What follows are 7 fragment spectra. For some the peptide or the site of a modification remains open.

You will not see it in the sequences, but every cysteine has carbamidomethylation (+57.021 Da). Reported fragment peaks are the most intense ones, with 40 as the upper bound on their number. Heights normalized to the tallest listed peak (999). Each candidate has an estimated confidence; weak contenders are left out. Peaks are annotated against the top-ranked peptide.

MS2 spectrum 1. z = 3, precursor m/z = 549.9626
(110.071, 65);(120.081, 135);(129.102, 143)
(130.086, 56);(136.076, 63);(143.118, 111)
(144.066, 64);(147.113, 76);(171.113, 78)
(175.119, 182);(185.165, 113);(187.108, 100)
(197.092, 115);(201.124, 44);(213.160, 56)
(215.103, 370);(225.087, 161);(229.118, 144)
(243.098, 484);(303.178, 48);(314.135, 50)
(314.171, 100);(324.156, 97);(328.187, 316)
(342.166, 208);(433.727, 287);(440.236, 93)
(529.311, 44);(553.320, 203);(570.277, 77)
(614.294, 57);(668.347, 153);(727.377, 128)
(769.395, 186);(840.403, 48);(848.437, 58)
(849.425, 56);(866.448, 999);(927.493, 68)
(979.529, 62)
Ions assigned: 110.071 imm(H); 143.118 internal-AV-CO; 144.066 a(1); 171.113 internal-AV; 175.119 y(1); 185.165 internal-VL-CO; 201.124 internal-LD-CO; 213.160 internal-VL; 215.103 a(2); 225.087 b(2)-H2O; 229.118 internal-LD; 243.098 b(2); 303.178 y(2); 314.135 internal-PTD; 314.171 a(3); 324.156 b(3)-H2O; 328.187 internal-VLD; 342.166 b(3); 433.727 y(7)++; 440.236 y(3); 553.320 y(4); 570.277 b(5); 668.347 y(5); 769.395 y(6); 848.437 y(7)-H2O; 849.425 y(7)-NH3; 866.448 y(7); 979.529 y(8)
Candidate: (ac)-EAVLDVIPTDIHQR
ID confidence: 99%
Not ruled out: none in contention

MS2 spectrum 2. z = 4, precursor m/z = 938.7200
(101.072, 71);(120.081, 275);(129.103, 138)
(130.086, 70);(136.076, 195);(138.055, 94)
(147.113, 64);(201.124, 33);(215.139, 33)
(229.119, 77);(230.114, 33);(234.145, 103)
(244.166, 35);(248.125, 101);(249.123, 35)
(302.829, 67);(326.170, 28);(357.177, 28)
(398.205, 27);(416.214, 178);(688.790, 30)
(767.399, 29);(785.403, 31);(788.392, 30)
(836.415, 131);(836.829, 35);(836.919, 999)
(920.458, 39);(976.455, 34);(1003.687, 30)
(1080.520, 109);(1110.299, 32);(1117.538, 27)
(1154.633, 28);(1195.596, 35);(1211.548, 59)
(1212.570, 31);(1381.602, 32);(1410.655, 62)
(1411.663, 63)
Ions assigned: 101.072 imm(Q); 120.081 imm(F); 129.103 y(1)-H2O; 130.086 y(1)-NH3; 147.113 y(1); 201.124 a(2); 229.119 b(2); 234.145 y(2); 357.177 b(3); 767.399 b(7)-H2O; 785.403 b(7); 1080.520 y(9); 1410.655 y(12); 1411.663 y(12) 13C
Candidate: LDQIESVITATSANTQLVLETLAQMDDLQDFLSK via the M+1 peak
ID confidence: 25%
Not ruled out: LDQIESVITATSAN(deam)TQLVLETLAQMDDLQDFLSK - 15%; LDQIESVITATSANTQ(deam)LVLETLAQMDDLQDFLSK - 10%

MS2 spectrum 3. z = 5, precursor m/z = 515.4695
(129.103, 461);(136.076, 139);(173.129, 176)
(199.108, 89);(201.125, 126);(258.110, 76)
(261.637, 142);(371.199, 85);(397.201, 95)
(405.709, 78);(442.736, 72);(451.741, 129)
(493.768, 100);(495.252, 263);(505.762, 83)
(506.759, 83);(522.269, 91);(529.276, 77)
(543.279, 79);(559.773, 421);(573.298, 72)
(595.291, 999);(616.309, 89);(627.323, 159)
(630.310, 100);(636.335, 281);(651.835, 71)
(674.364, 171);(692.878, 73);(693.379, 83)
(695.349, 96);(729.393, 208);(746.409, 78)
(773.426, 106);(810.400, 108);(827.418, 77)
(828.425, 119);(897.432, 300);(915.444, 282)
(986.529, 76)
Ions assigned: 136.076 imm(Y); 173.129 a(2); 199.108 internal-PT; 201.125 b(2); 261.637 y(4)++; 397.201 y(10)+++; 442.736 y(7)-H2O++; 451.741 y(7)++; 493.768 b(9)++; 495.252 y(8)++; 522.269 y(4); 529.276 b(5); 559.773 y(9)++; 595.291 y(10)++; 616.309 b(6); 627.323 b(12)-H2O++; 636.335 b(12)++; 651.835 y(11)++; 692.878 b(13)++; 693.379 b(13)++ 13C; 695.349 y(12)++; 729.393 b(7); 986.529 b(9)
Candidate: LSRGDSLKEPTSIAESSRHPSYR
ID confidence: 99%
Not ruled out: none in contention

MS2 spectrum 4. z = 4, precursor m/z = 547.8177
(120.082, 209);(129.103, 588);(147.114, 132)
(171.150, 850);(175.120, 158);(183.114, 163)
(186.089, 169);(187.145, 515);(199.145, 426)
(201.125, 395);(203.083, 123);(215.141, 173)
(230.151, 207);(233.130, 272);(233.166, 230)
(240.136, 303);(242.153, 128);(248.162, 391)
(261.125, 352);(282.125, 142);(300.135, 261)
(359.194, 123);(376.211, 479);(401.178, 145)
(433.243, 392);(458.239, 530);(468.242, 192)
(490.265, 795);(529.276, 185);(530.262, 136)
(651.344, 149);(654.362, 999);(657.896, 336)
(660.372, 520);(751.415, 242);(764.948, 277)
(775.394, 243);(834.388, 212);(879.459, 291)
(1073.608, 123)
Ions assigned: 129.103 y(1)-H2O; 147.114 y(1); 171.150 a(2); 199.145 b(2); 230.151 y(2)-H2O; 248.162 y(2); 359.194 y(3)-NH3; 433.243 y(4); 490.265 y(5); 529.276 y(6)-H2O; 530.262 y(6)-NH3; 657.896 b(11)++; 660.372 y(7); 764.948 b(13)++; 775.394 y(8)
Candidate: VVEKKTKPYIQVDIGGGQTK
ID confidence: 90%
Not ruled out: none in contention

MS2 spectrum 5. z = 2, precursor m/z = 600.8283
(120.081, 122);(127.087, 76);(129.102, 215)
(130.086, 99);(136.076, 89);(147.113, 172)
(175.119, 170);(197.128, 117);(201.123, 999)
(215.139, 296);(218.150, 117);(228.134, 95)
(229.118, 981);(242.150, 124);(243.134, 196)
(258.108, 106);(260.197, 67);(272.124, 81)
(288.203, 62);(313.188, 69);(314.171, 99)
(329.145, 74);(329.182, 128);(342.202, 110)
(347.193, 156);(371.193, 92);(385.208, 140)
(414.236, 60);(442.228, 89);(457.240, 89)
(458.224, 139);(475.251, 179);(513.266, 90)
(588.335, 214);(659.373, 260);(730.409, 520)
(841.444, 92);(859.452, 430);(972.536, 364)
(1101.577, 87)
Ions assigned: 129.102 y(1)-H2O; 130.086 y(1)-NH3; 147.113 y(1); 201.123 a(2); 215.139 internal-EL-CO; 218.150 y(2); 229.118 b(2); 242.150 internal-LQ; 243.134 internal-EL; 258.108 internal-QQ(deam); 272.124 internal-EAA; 313.188 internal-ALQ; 314.171 internal-LEA; 329.145 internal-QQ(deam)A; 329.182 y(3)-H2O; 342.202 b(3); 347.193 y(3); 371.193 internal-LQQ(deam); 385.208 internal-LEAA; 442.228 internal-ALQQ(deam); 457.240 y(4)-H2O; 458.224 y(4)-NH3; 475.251 y(4); 588.335 y(5); 659.373 y(6); 730.409 y(7); 841.444 y(8)-H2O; 859.452 y(8); 972.536 y(9); 1101.577 y(10)
Candidate: VELEAALQQ(deam)AK
ID confidence: 98%
Not ruled out: none in contention

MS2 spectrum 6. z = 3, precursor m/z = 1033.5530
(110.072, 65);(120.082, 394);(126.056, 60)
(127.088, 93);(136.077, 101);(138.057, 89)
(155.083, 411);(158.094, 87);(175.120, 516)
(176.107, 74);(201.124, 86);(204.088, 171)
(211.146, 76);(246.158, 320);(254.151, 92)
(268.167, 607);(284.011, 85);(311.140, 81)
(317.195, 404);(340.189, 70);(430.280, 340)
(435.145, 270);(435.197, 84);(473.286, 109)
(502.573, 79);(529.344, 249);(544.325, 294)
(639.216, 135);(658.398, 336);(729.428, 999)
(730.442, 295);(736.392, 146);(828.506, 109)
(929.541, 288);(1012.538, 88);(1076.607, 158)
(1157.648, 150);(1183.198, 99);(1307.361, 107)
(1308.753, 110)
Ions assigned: 127.088 internal-PG-CO; 136.077 imm(Y); 155.083 internal-PG; 158.094 y(1)-NH3; 175.120 y(1); 201.124 internal-VT; 211.146 internal-LP; 246.158 y(2); 254.151 internal-PGV; 268.167 internal-GLP; 317.195 y(3); 340.189 internal-PLE; 430.280 y(4); 529.344 y(5); 658.398 y(6); 729.428 y(7); 828.506 y(8); 929.541 y(9); 1157.648 y(11); 1308.753 y(26)++
Candidate: MGMYPGVLVPSSRGGLPLEEVTVAEVLAAR
ID confidence: 90%
Not ruled out: none in contention

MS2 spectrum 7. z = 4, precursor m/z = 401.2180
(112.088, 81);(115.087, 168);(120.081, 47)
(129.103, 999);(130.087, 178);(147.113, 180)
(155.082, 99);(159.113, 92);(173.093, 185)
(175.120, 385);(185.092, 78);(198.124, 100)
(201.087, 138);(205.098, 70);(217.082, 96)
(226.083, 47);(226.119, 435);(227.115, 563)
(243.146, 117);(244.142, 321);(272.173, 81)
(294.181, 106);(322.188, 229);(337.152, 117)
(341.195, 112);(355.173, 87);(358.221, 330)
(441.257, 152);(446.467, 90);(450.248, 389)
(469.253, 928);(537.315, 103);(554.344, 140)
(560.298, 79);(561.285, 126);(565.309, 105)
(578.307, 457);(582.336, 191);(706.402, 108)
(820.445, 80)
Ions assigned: 112.088 imm(R-NH3); 120.081 imm(F); 173.093 internal-AE-CO; 175.120 y(1); 198.124 internal-PQ-CO; 201.087 internal-AE; 226.119 internal-PQ; 227.115 b(2)-NH3; 243.146 internal-NK; 244.142 b(2); 322.188 y(2); 341.195 b(3); 441.257 a(4); 450.248 y(3); 469.253 b(4); 554.344 a(5); 560.298 y(4)-H2O; 561.285 y(4)-NH3; 565.309 b(5)-NH3; 578.307 y(4); 582.336 b(5); 706.402 y(5); 820.445 y(6)
Candidate: SRPQLAENKQQFR
ID confidence: 99%
Not ruled out: none in contention

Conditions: The sample derives from Homo sapiens. The protease here was trypsin. Fragmentation mode: HCD.